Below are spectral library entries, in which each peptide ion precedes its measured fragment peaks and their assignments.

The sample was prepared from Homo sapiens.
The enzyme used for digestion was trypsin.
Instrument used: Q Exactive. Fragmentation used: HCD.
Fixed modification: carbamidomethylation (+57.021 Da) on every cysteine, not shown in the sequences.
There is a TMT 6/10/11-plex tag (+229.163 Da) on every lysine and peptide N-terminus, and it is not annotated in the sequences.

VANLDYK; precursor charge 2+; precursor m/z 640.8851
MZ 110.07 INT 5
MZ 112.09 INT 1
MZ 116.07 INT 3
MZ 120.08 INT 1
MZ 136.08 INT 12 "Imm-Y"
MZ 158.09 INT 4
MZ 173.15 INT 3
MZ 175.12 INT 20
MZ 175.16 INT 4
MZ 176.16 INT 5
MZ 186.15 INT 4
MZ 188.16 INT 8
MZ 199.11 INT 5
MZ 227.10 INT 1
MZ 229.17 INT 4
MZ 230.17 INT 100 "tag ion"
MZ 248.18 INT 2
MZ 249.16 INT 3
MZ 259.20 INT 1
MZ 271.18 INT 3
MZ 277.15 INT 1
MZ 287.19 INT 9
MZ 301.24 INT 14 "a1"
MZ 309.65 INT 3
MZ 316.20 INT 1
MZ 328.16 INT 1
MZ 329.24 INT 17 "b1"
MZ 331.22 INT 3
MZ 345.19 INT 1
MZ 359.21 INT 6
MZ 362.21 INT 3
MZ 372.28 INT 6 "a2"
MZ 376.23 INT 1
MZ 376.28 INT 30 "y1"
MZ 386.26 INT 7
MZ 390.20 INT 4
MZ 392.28 INT 1
MZ 400.28 INT 10 "b2"
MZ 413.25 INT 4
MZ 434.24 INT 1
MZ 455.32 INT 4
MZ 458.28 INT 2
MZ 459.28 INT 1
MZ 473.33 INT 27
MZ 487.27 INT 11
MZ 504.33 INT 1
MZ 505.32 INT 7
MZ 514.32 INT 10 "b3"
MZ 515.31 INT 1
MZ 539.34 INT 19 "y2"
MZ 553.85 INT 3
MZ 570.38 INT 18
MZ 572.36 INT 3
MZ 596.40 INT 2
MZ 600.36 INT 13
MZ 602.37 INT 1
MZ 607.88 INT 3
MZ 618.29 INT 12
MZ 619.28 INT 2
MZ 619.36 INT 3
MZ 627.41 INT 2 "b4"
MZ 631.86 INT 4
MZ 632.37 INT 5 "precursor-NH3++"
MZ 633.39 INT 3
MZ 654.37 INT 3 "y3"
MZ 661.38 INT 4
MZ 681.41 INT 3
MZ 683.46 INT 3
MZ 685.44 INT 1
MZ 689.36 INT 4
MZ 699.43 INT 10
MZ 713.44 INT 12
MZ 714.41 INT 1
MZ 717.35 INT 13
MZ 742.43 INT 12 "b5"
MZ 766.43 INT 3
MZ 767.44 INT 3
MZ 775.43 INT 3
MZ 776.42 INT 3
MZ 778.45 INT 1
MZ 795.99 INT 2
MZ 830.44 INT 15
MZ 880.47 INT 3
MZ 881.49 INT 4 "y5"
MZ 891.51 INT 4
MZ 904.47 INT 4
MZ 922.48 INT 4
MZ 923.49 INT 4
MZ 952.53 INT 5 "y6"
MZ 965.51 INT 2
MZ 993.51 INT 6
MZ 1050.57 INT 3
MZ 1051.58 INT 6
MZ 1052.56 INT 3
MZ 1105.59 INT 4
MZ 1106.60 INT 5
MZ 1121.64 INT 9
MZ 1122.62 INT 19
MZ 1123.61 INT 32
MZ 1128.60 INT 1
Match probability: 98%

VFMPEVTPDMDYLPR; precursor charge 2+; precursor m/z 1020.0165
MZ 101.07 INT 4
MZ 110.07 INT 13
MZ 112.09 INT 4 "Imm-R-NH3"
MZ 120.08 INT 11 "Imm-F"
MZ 136.08 INT 15 "Imm-Y"
MZ 138.06 INT 13
MZ 140.08 INT 4
MZ 158.09 INT 4 "y1-NH3"
MZ 168.07 INT 6
MZ 173.15 INT 6
MZ 175.12 INT 10 "y1"
MZ 175.16 INT 4
MZ 186.15 INT 5
MZ 188.16 INT 6
MZ 199.11 INT 5 "internal TP"
MZ 201.12 INT 3 "internal VT"
MZ 204.09 INT 4
MZ 212.14 INT 3
MZ 213.09 INT 9 "internal PD"
MZ 227.10 INT 12 "internal PE"
MZ 229.17 INT 4
MZ 230.17 INT 100 "tag ion"
MZ 248.18 INT 5
MZ 255.15 INT 22 "y2-NH3"
MZ 272.17 INT 19 "y2"
MZ 301.24 INT 35 "a1"
MZ 315.26 INT 3
MZ 326.17 INT 6 "internal PEV"
MZ 329.24 INT 61 "b1"
MZ 343.25 INT 6
MZ 344.13 INT 3 "internal PDM"
MZ 376.28 INT 21
MZ 385.26 INT 6 "y3"
MZ 393.23 INT 3
MZ 416.23 INT 3
MZ 427.22 INT 4 "internal PEVT"
MZ 432.32 INT 3
MZ 435.26 INT 4
MZ 448.31 INT 11 "a2"
MZ 456.34 INT 6
MZ 459.16 INT 13 "internal PDMD"
MZ 475.30 INT 4
MZ 476.31 INT 78 "b2"
MZ 489.36 INT 4
MZ 492.28 INT 4
MZ 507.32 INT 6
MZ 546.38 INT 3
MZ 548.32 INT 68 "y4"
MZ 559.81 INT 3
MZ 560.20 INT 4
MZ 579.35 INT 16 "a3"
MZ 594.22 INT 4
MZ 603.41 INT 5
MZ 606.34 INT 3
MZ 607.35 INT 43 "b3"
MZ 622.22 INT 3 "internal PDMDY"
MZ 630.83 INT 3
MZ 631.33 INT 4
MZ 636.36 INT 7
MZ 663.34 INT 3 "y5"
MZ 686.41 INT 8
MZ 715.46 INT 9
MZ 716.45 INT 3
MZ 735.30 INT 3
MZ 736.38 INT 3
MZ 740.46 INT 4
MZ 749.44 INT 6
MZ 762.45 INT 3
MZ 763.45 INT 3
MZ 765.38 INT 3
MZ 794.39 INT 41 "y6"
MZ 805.45 INT 4 "a5"
MZ 833.44 INT 18 "b5"
MZ 862.52 INT 3
MZ 898.48 INT 3
MZ 904.49 INT 4
MZ 932.51 INT 11 "b6"
MZ 933.54 INT 7
MZ 948.47 INT 3
MZ 969.53 INT 3
MZ 985.51 INT 3
MZ 989.52 INT 3
MZ 1006.47 INT 12 "y8"
MZ 1033.56 INT 13 "b7"
MZ 1107.51 INT 6 "y9"
MZ 1115.56 INT 3
MZ 1125.48 INT 4
MZ 1206.58 INT 7 "y10"
MZ 1227.63 INT 3 "b9-H2O"
MZ 1245.63 INT 4 "b9"
MZ 1335.61 INT 3
MZ 1388.63 INT 3
MZ 1432.68 INT 40 "y12"
MZ 1491.70 INT 5 "b11"
MZ 1563.72 INT 8 "y13"
MZ 1710.79 INT 14 "y14"
MZ 1881.85 INT 4
MZ 1882.90 INT 7
MZ 1884.91 INT 11
MZ 1886.85 INT 3
Match probability: 99%